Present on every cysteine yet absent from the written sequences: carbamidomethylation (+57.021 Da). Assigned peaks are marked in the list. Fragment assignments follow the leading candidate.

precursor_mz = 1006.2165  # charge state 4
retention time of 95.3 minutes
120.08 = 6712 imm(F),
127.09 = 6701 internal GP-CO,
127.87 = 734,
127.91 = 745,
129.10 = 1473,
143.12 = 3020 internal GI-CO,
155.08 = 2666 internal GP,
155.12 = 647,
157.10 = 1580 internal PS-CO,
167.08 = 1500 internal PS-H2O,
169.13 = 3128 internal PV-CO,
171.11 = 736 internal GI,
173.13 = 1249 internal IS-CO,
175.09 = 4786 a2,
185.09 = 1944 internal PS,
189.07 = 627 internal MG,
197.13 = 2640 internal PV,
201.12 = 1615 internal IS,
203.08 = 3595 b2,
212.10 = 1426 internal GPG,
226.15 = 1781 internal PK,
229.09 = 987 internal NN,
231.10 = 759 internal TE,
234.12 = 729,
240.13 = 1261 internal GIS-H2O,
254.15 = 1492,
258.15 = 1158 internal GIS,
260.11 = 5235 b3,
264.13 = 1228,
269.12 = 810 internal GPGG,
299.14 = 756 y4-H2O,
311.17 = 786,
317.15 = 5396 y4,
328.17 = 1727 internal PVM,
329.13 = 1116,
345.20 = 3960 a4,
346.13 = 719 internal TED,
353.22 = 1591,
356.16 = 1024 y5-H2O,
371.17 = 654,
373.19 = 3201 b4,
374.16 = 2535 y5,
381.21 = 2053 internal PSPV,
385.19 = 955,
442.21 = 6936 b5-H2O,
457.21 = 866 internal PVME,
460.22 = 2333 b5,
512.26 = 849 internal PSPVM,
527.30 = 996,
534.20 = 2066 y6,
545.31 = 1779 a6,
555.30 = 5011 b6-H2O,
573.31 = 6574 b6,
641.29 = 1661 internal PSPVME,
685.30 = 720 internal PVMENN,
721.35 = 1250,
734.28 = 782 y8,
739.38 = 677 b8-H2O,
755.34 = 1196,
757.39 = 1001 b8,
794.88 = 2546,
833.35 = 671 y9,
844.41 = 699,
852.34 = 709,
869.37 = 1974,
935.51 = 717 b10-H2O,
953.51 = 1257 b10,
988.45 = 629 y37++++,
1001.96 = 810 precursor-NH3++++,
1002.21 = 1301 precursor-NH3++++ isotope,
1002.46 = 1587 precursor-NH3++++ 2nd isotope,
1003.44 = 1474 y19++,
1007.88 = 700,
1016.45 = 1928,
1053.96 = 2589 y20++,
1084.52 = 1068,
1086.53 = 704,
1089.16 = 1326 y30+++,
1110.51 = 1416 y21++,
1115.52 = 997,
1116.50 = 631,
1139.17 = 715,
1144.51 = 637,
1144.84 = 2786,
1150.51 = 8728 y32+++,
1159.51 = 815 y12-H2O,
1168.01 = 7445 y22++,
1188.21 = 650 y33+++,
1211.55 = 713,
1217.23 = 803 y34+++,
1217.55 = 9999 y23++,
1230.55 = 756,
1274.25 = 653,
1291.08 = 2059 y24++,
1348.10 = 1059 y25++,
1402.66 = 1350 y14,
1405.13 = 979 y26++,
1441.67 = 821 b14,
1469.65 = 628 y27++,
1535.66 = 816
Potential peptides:
* AMGISIPSPVMENNFVDLTEDTEEPKKTDVAECGPGGS (confidence 99%)
Modified residues: only the fixed ones
Theoretical neutral mass: 4020.8279 Da
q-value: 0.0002
Source protein: Bromodomain-containing protein 7 (BRD7, Q9NPI1)
Protein positions: 614-651
Measured neutral mass: 4020.837 Da
Order not fixed by the main ion series: P7-S8, P9-V10, E20-E24, P25-D29, A31-E32, P35-S38

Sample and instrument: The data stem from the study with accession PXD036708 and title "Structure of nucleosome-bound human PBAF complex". The sample analysed here came from Homo sapiens. Sample conditions: strain: Expi293F; material: purified recombinant PBAF complex bound to acetylated nucleosome; treatment: DSS cross-linking with ADP-BeF3. Digestion protease: trypsin. Recorded with HCD fragmentation (instrument: Q Exactive).